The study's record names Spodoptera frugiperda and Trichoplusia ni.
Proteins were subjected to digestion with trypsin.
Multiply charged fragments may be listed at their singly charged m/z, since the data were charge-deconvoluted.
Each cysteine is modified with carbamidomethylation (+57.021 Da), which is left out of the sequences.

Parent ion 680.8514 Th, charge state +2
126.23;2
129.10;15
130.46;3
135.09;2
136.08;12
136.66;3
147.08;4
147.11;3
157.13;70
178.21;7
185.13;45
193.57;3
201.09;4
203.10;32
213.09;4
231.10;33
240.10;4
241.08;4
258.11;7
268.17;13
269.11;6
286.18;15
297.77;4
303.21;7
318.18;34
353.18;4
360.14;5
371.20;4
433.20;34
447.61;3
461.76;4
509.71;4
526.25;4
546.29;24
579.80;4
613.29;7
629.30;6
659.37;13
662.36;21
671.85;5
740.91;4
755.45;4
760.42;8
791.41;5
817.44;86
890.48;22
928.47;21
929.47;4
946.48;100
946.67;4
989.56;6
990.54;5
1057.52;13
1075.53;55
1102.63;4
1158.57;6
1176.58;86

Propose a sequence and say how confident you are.
ALTEEGTLLDGNK
Reliability: confident
Other contenders: none found

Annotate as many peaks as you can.
- y9, 946.48
- y8, 817.44
- y11, 1176.58
- a2, 157.13
- y10, 1075.53
- b2, 185.13
- y4, 433.20
- y3, 318.18
- int TE, 231.10
- int TE-CO, 203.10
- y5, 546.29
- y9-H2O, 928.47
- b3, 286.18
- y1-H2O, 129.10
- b3-H2O, 268.17
- y10-H2O, 1057.52
- y6, 659.37
- y7, 760.42
- y11-H2O, 1158.57
- int TEE, 360.14
- parent-H2O(2+), 671.85
- int TE-H2O, 213.09
- b5-H2O, 526.25
- y9-NH3, 929.47
- y1, 147.11

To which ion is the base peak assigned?
Peak m/z 946.48 -> y9: the last 9 residues (EGTLLDGNK), charge 1+.

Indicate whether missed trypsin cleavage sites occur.
No, none.